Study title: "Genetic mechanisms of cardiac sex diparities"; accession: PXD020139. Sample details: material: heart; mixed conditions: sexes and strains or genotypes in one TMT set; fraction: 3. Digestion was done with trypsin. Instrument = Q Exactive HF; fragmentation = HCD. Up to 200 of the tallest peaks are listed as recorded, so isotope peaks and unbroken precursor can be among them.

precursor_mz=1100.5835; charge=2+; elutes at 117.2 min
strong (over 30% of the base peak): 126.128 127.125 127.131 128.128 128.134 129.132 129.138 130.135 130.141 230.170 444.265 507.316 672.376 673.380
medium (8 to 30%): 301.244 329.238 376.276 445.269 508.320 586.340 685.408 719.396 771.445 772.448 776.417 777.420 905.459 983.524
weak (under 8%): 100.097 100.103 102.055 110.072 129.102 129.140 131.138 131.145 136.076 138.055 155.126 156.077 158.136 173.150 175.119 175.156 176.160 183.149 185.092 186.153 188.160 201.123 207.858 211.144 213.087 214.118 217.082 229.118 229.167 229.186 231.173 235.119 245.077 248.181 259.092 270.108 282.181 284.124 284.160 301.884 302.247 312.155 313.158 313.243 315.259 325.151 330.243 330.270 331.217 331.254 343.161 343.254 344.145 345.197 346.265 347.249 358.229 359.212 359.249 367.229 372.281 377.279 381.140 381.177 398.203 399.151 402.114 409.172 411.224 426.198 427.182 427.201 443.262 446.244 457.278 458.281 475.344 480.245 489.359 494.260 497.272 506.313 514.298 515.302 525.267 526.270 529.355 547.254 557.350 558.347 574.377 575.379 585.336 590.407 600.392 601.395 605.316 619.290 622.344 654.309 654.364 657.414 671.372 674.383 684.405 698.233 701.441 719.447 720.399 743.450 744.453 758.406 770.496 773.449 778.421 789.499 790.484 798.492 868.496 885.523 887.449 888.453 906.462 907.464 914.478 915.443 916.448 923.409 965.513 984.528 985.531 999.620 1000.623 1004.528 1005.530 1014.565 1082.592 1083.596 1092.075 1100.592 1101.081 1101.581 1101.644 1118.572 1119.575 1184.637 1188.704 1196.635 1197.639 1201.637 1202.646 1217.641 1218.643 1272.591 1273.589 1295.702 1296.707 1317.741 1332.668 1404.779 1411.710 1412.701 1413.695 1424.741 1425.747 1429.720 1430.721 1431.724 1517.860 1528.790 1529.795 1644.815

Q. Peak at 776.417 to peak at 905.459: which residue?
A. Between the peaks lies a gap of 129.042, matching glutamate (E), for which the residue mass is 129.043.

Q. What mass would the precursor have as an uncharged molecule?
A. The neutral mass is 2199.152 Da, from (m/z − 1.00728) × 2.

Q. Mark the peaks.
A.
y1 +K(tmt): 376.28
y2 +M: 507.32
y3 +D: 622.34
y4 +P: 719.40
y5 +G: 776.42
y6 +E: 905.46
y7 +V: 1004.53
y8 +N: 1118.57
y9 +V: 1217.64
y10 +D: 1332.67
y11 +P: 1429.72
y12 +V: 1528.79
b1 +(tmt)-V: 329.24
b2 +D: 444.27
b3 +I: 557.35
b4 +D: 672.38
b5 +V: 771.45
b6 +P: 868.50
b7 +D: 983.52
b8 +V: 1082.59
b9 +N: 1196.64
b10 +V: 1295.70
b11 +E: 1424.74
y1-NH3: 359.25
y3-NH3: 605.32
y5-H2O: 758.41
y6-H2O: 887.45
y11-H2O: 1411.71
y11-NH3: 1412.70
b4-H2O: 654.36
b7-H2O: 965.51
a1: 301.24
a3: 529.36
a5: 743.45
precursor-NH3²⁺: 1092.08
int(PD-CO): 185.09
int(DI-CO): 201.12
int(PD): 213.09
int(VN): 214.12
int(DI): 229.12
int(GPD): 270.11
int(EGP): 284.12
int(DVP): 312.16
int(NVE-H2O): 325.15
int(NVE): 343.16
int(DID): 344.15
int(EGPD): 399.15
int(VPDV): 411.22
int(PDVN): 426.20
int(DVPD): 427.18
int(PDVNV): 525.27
int(PDVNVE): 654.31
Imm-E: 102.06
cleaved tag: 230.17
reporter ion: 126.13
reporter ion: 127.13
reporter ion: 127.13
reporter ion: 128.13
reporter ion: 128.13
reporter ion: 129.13
reporter ion: 129.14
reporter ion: 129.14
reporter ion: 130.14
reporter ion: 130.14
reporter ion: 131.14
reporter ion: 131.15
cleaved tag 13C: 231.17
a1 13C: 302.25
int(DVP) 13C: 313.16
b1 13C: 330.24
y1 13C: 377.28
int(PDVN) 13C: 427.20
b2 13C: 445.27
y2 13C: 508.32
int(PDVNV) 13C: 526.27
b4 13C: 673.38
b4 13C2: 674.38
y4 13C: 720.40
a5 13C: 744.45
b5 13C: 772.45
b5 13C2: 773.45
y5 13C: 777.42
y5 13C2: 778.42
y6-H2O 13C: 888.45
y6 13C: 906.46
y6 13C2: 907.46
b7 13C: 984.53
b7 13C2: 985.53
y7 13C: 1005.53
b8 13C: 1083.60
y8 13C: 1119.58
b9 13C: 1197.64
y9 13C: 1218.64
b10 13C: 1296.71
y11-NH3 13C: 1413.70
b11 13C: 1425.75
y11 13C: 1430.72
y11 13C2: 1431.72
y12 13C: 1529.80

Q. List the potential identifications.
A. (tmt)-VDIDVPDVNVEGPDMK(tmt) (confidence 99%)

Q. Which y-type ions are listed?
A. y1, y2, y3, y4, y5, y6, y7, y8, y9, y10, y11 and y12.

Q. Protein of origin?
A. AHNAK nucleoprotein (Ahnak, E9Q616), residues 4594 to 4609.

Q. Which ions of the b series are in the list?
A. b1, b2, b3, b4, b5, b6, b7, b8, b9, b10 and b11.

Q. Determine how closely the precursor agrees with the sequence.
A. The m/z calculates to 1100.5822, so the error is +1.2 ppm.